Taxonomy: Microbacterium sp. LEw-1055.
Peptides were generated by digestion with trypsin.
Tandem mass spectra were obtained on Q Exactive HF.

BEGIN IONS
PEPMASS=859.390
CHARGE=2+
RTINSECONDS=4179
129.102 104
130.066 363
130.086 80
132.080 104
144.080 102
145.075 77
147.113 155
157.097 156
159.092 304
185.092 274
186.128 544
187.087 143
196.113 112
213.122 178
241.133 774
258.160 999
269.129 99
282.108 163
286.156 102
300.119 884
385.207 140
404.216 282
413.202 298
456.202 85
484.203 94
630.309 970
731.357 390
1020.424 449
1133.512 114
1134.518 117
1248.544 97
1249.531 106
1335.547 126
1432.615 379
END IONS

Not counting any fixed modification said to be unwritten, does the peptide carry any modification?
Yes, modified as follows: carbamidomethylation on C7.

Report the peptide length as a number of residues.
Its length is 15 residues.

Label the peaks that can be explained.
258.160 a2, 630.309 y6, 300.119 int(PSD), 1020.424 y9, 731.357 y7, 1432.615 y13, 159.092 W immonium, 413.202 int(PSDL), 404.216 y4, 185.092 int(PS), 282.108 int(PSD-H2O), 157.097 int(PS-CO), 147.113 y1, 1335.547 y12, 1134.518 y10 13C, 1133.512 y10, 129.102 y1-H2O, 286.156 b2, 1248.544 y11, 484.203 int(PEGAE), 130.086 y1-NH3

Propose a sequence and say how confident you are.
1. WVPSDLC[Carbamidomethyl]ETPEGAEK: 99%

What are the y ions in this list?
y1, y4, y6, y7, y9, y10, y11, y12 and y13.

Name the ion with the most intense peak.
m/z 258.160 is assigned as a2, that is, the first 2 residues (WV), charge 1+, minus CO.